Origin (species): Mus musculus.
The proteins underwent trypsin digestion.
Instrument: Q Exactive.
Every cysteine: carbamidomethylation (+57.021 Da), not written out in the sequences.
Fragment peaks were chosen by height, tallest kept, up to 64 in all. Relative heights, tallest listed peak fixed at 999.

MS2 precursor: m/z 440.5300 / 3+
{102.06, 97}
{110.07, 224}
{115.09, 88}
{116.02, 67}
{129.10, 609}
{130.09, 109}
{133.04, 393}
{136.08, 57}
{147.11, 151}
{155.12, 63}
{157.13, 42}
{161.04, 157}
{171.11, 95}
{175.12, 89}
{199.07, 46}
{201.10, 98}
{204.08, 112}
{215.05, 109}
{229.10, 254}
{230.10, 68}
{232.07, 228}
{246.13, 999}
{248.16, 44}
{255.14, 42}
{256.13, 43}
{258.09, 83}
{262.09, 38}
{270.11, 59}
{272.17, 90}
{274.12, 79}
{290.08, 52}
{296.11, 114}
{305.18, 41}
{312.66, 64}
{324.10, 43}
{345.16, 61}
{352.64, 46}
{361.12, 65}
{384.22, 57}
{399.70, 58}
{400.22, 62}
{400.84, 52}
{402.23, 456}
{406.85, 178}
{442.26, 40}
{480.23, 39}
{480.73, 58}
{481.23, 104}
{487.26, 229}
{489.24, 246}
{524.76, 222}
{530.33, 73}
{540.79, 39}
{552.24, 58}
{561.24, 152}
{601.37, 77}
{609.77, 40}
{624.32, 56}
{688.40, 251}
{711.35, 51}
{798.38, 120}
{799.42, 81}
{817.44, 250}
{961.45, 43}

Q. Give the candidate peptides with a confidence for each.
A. TPCYSSHSQPR [99%]

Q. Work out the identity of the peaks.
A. 175.12 [y1]; 272.17 [y2]; 400.22 [y3]; 487.26 [y4]; 624.32 [y5]; 312.66 [y5^2+]; 711.35 [y6]; 798.38 [y7]; 399.70 [y7^2+]; 961.45 [y8]; 481.23 [y8^2+]; 561.24 [y9^2+]; 609.77 [y10^2+]; 406.85 [y10^3+]; 255.14 [y2-NH3]; 552.24 [y9-H2O^2+]; 171.11 [a2]; 110.07 [imm H]; 133.04 [imm C(cam)]; 136.08 [imm Y]